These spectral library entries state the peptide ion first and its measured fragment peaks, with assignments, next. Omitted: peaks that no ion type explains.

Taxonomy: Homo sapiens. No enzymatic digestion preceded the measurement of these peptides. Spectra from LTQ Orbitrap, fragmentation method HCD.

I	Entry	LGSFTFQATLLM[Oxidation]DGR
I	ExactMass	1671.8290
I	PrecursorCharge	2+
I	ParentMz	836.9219
m/z (Th),int,Ion
120.08,100.0,imm F
892.45,80.4,y8
956.52,61.7,y9-CH4SO
1103.57,58.0,y10-CH4SO
821.41,44.0,y7
1150.53,38.9,y10-NH3
1167.57,37.2,y10
1268.63,36.7,y11
171.11,34.3,b2
720.37,31.0,y6
240.13,30.0,b3-H2O
1204.63,28.6,y11-CH4SO
1020.52,24.9,y9
Est. probability: 99%